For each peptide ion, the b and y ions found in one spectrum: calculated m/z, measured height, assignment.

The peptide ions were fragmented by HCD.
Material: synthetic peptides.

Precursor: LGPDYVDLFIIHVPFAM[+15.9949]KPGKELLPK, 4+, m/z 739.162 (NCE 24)
147.11 34 y1
171.11 151 b2
244.17 230 y2
268.17 37 b3
357.25 25 y3
383.19 158 b4
441.28 52 y8^2
546.26 128 b5
569.99 79 y15^3
607.69 46 y16^3
645.32 51 b6
645.38 57 y17^3
692.37 292 b12^2
694.40 61 y18^3
732.10 159 y19^3
736.42 999 y13^2
741.90 231 b13^2
760.35 75 b7
770.44 318 y20^3
785.95 200 y14^2
803.46 465 y21^3
854.48 217 y15^2
857.82 290 y22^3
866.47 43 b23^3
896.16 220 y23^3
899.48 38 b16^2
904.16 28 b24^3
911.03 78 y16^2
928.51 256 y24^3
947.52 382 y25^3
1020.50 65 b9
1041.10 25 y18^2
1133.59 57 b10
1155.16 57 y20^2

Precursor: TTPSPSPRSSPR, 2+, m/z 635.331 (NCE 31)
175.12 101 y1
203.10 98 b2
272.17 41 y2
442.24 81 y8^2
446.24 28 y4
534.28 999 y10^2
584.81 84 y11^2
883.47 51 y8
970.51 50 y9
998.49 45 b10
1067.56 119 y10
1095.54 32 b11

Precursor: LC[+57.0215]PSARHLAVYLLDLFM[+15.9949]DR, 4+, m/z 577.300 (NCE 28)
175.12 49 y1
274.12 184 b2
290.15 60 y2
292.63 137 y4^2
349.17 109 y5^2
406.68 32 y6^2
423.56 28 b11^3
437.18 327 y3
463.23 34 y7^2
503.77 139 b9^2
553.30 519 b10^2
584.25 751 y4
634.83 999 b11^2
691.37 721 b12^2
697.33 252 y5
747.92 112 b13^2
805.43 780 b14^2
812.36 570 y6
861.97 60 b15^2
925.44 128 y7
1105.59 33 b10

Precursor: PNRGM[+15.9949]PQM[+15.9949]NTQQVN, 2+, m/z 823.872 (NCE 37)
133.06 255 y1
212.10 83 b2
232.13 147 y2
368.20 149 b3
425.23 68 b4
472.71 52 b8^2
572.26 999 b5
644.28 276 b11^2
708.31 60 b12^2
797.37 254 b7
944.41 71 b8
1058.45 62 b9
1287.56 81 b11

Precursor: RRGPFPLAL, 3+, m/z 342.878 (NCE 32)
132.10 650 y1
203.14 88 y2
234.15 74 b4^2
307.68 999 b5^2
356.21 857 b6^2
412.75 438 b7^2
448.27 79 b8^2
614.35 130 b5
711.40 98 b6

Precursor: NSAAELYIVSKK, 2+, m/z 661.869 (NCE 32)
147.11 116 y1
202.08 999 b2
273.12 794 b3
275.21 129 y2
344.16 230 b4
362.24 502 y3
425.77 25 y7^2
461.31 427 y4
473.20 125 b5
490.29 46 y8^2
525.81 117 y9^2
561.33 229 y10^2
574.39 311 y5
586.28 86 b6
604.85 217 y11^2
737.46 687 y6
749.35 37 b7
850.54 606 y7
862.43 26 b8
979.58 696 y8
1050.62 982 y9
1121.66 578 y10
1208.69 54 y11

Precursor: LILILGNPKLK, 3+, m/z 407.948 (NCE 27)
147.11 71 y1
227.18 995 b2
243.18 21 y4^2
260.20 34 y2
300.20 12 y5^2
328.71 49 y6^2
340.26 177 b3
385.25 400 y7^2
388.29 13 y3
441.79 313 y8^2
453.34 20 b4
485.34 170 y4
498.33 610 y9^2
554.88 86 y10^2
599.39 56 y5
656.41 477 y6
769.49 999 y7
882.58 115 y8

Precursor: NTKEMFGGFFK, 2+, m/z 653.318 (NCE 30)
147.11 213 y1
216.10 181 b2
294.18 232 y2
344.19 47 b3
433.20 8 b8^2
441.25 57 y3
473.24 154 b4
498.27 54 y4
545.77 569 y9^2
555.29 240 y5
596.30 292 y10^2
604.28 75 b5
702.36 311 y6
751.34 49 b6
808.37 7 b7
833.40 533 y7
865.39 71 b8
962.44 999 y8
1012.46 93 b9
1090.54 423 y9
1159.52 43 b10
1191.59 27 y10